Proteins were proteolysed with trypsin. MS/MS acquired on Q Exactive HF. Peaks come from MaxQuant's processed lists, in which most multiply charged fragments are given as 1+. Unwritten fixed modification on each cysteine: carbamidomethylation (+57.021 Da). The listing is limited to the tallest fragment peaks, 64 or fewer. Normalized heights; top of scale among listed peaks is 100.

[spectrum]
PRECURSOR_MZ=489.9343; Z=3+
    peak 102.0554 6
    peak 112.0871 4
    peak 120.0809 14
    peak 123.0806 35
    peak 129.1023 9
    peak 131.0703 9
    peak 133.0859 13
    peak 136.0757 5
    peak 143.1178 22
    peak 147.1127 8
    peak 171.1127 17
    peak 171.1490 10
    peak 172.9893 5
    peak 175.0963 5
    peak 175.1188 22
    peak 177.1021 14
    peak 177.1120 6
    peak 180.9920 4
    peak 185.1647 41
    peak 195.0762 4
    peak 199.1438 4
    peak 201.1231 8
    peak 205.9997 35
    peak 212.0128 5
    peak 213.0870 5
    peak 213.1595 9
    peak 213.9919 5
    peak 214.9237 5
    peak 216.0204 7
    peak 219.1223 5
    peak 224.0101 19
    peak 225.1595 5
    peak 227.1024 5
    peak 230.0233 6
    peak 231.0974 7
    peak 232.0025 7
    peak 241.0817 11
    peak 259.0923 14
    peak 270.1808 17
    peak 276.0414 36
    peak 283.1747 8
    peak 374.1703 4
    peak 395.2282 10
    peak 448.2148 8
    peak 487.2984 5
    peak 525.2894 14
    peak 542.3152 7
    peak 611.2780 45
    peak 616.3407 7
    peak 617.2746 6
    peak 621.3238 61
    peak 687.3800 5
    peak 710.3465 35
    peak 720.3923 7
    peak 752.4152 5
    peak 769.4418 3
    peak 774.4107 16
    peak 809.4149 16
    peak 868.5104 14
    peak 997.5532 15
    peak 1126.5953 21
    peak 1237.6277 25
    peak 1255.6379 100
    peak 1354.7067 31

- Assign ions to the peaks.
  102.0554,imm. E
112.0871,imm. R-NH3
175.1188,y1+
185.1647,a2+
213.1595,b2+
525.2894,y4-NH3+
542.3152,y4+
752.4152,y6-NH3+
769.4418,y6+
868.5104,y7+
997.5532,y8+
1126.5953,y9+
1237.6277,y10-H2O+
1255.6379,y10+
1354.7067,y11+

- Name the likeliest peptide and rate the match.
  LVEEEVNIPNRR - confident, 99%

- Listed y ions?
  y1, y4, y6, y7, y8, y9, y10 and y11.